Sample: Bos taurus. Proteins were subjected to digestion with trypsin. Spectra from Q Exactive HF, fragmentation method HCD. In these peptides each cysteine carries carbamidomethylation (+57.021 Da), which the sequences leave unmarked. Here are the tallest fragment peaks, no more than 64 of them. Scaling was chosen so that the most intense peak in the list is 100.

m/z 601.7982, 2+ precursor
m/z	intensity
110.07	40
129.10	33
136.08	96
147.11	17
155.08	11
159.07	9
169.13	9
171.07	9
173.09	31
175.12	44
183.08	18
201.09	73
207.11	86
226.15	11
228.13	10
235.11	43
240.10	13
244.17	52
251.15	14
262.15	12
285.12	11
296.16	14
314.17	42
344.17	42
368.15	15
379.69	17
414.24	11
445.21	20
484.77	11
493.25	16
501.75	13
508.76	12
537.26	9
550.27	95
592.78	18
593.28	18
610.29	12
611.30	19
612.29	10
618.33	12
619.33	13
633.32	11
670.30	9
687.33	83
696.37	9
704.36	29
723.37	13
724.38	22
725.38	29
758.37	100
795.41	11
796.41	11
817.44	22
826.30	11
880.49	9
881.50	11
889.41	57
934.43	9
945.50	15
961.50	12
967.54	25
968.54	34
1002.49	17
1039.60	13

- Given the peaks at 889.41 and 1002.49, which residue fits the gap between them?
  The step is 113.08; leucine or isoleucine (L/I) has residue mass 113.08 and matches it.

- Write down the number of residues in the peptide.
  11 amino acid residues.

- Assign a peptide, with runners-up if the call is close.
  EALMAHGFGNR [90%]

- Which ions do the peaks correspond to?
  110.07 → Imm-H
173.09 → a_2
175.12 → y_1
183.08 → b_2-H2O
201.09 → b_2
296.16 → b_3-H2O
314.17 → b_3
344.17 → y_6++
379.69 → y_7++
445.21 → b_4
493.25 → y_4
501.75 → y_9++
550.27 → y_5
592.78 → prec-H2O++
593.28 → prec-NH3++
670.30 → y_6-NH3
687.33 → y_6
758.37 → y_7
889.41 → y_8
1002.49 → y_9

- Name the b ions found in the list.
  b2, b3 and b4.

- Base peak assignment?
  The ion at m/z 758.37 is y_7, corresponding to the last 7 residues (AHGFGNR), charge 1+.

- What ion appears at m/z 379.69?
  The peak at m/z 379.69 is the ion y_7++, which here means the last 7 residues (AHGFGNR), charge 2+.

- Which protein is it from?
  Delta-aminolevulinic acid dehydratase (ALAD, Q58DK5), residues 180 to 190.